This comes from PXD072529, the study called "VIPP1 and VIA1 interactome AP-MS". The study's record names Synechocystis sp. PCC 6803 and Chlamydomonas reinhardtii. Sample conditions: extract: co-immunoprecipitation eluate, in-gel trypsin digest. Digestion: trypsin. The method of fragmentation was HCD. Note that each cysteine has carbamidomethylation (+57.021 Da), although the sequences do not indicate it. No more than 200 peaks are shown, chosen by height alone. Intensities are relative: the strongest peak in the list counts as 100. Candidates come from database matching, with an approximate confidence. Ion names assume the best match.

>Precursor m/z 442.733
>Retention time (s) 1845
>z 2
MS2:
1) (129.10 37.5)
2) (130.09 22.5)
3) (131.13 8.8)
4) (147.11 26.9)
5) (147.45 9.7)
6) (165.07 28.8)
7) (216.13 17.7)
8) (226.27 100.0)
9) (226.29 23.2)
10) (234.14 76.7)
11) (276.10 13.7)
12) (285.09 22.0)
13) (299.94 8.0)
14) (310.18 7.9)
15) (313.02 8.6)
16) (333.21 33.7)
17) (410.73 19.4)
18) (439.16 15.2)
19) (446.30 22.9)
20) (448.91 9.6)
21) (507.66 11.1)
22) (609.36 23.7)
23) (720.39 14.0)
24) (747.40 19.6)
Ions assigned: 147.11 = y1 +K; 234.14 = y2 +S; 333.21 = y3 +V; 446.30 = y4 +I; 609.36 = y5 +Y; 276.10 = b2 +M(+15.99)Q; 439.16 = b3 +Y; 129.10 = y1-H2O; 130.09 = y1-NH3; 216.13 = y2-H2O; 720.39 = y6-NH3; 410.73 = precursor-CH4SO(2+)
Proposed peptides:
1. M(+15.99)QYIVSK (probable, 90%)
Modifications: oxidation on M1
Elemental formula: C39H65N9O12S
Theoretical neutral mass: 883.4473 Da
Bonds covered: 5 of 6
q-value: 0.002
Stretches of unproven order: M1-Q2